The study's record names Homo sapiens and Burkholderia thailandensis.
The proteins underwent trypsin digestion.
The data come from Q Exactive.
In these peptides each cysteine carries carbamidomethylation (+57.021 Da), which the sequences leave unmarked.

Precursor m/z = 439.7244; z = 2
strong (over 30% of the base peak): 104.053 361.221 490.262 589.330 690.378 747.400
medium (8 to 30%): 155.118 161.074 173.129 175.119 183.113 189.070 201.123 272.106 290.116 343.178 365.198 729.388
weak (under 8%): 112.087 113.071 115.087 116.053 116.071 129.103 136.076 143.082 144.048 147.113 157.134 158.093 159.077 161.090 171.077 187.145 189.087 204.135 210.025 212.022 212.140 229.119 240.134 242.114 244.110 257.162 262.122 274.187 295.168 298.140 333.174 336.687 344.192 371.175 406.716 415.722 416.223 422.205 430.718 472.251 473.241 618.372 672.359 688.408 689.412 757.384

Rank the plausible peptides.
MGTVESVR
Confidence: secure, 99%

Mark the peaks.
m/z 175.119: y1+
m/z 274.187: y2+
m/z 361.221: y3+
m/z 490.262: y4+
m/z 589.330: y5+
m/z 295.168: y5++
m/z 690.378: y6+
m/z 747.400: y7+
m/z 189.070: b2+
m/z 290.116: b3+
m/z 158.093: y1-NH3+
m/z 257.162: y2-NH3+
m/z 344.192: y3-NH3+
m/z 472.251: y4-H2O+
m/z 336.687: y6-H2O++
m/z 729.388: y7-H2O+
m/z 365.198: y7-H2O++
m/z 272.106: b3-H2O+
m/z 371.175: b4-H2O+
m/z 161.074: a2+
m/z 262.122: a3+
m/z 430.718: p-H2O++
m/z 159.077: int GT
m/z 173.129: int TV-CO
m/z 183.113: int TV-H2O
m/z 201.123: int TV
m/z 229.119: int VE
m/z 104.053: immonium M
m/z 112.087: immonium R-NH3

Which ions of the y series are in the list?
y1, y2, y3, y4, y5, y6 and y7.

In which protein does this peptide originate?
Glycine zipper 2TM domain protein (C7S16_2193, A0AAW9CUR4, Burkholderia thailandensis), residues 45 to 52.